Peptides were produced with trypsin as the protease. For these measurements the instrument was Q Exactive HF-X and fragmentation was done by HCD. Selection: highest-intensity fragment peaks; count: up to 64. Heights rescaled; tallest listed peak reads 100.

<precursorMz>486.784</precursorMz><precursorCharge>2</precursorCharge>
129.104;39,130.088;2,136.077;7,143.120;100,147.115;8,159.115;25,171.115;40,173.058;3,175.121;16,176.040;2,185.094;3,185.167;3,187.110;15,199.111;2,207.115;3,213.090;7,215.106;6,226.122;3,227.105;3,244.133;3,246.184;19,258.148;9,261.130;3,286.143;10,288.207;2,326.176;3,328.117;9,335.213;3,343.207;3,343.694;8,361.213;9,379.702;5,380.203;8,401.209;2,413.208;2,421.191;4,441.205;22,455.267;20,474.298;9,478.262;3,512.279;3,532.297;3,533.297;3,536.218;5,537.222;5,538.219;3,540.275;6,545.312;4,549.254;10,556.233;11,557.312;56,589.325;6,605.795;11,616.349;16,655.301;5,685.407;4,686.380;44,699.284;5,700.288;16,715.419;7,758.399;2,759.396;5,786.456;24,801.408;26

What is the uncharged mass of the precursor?
Applying (m/z − 1.00728) × 2 yields 971.553 Da.

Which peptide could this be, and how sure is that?
SVAVAQELR (99%)

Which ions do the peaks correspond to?
  159.115 a2
  175.121 y1
  187.110 b2
  258.148 b3
  288.207 y2
  545.312 y4
  616.349 y5
  715.419 y6
  786.456 y7
Looks chimeric with: AVDPDIDVK (2+, m/z 486.26): y1 147.115, b2 171.115, y2 246.184, b3 286.143, y3 361.213, y4 474.298, y5 589.325, y6 686.380, y7 801.408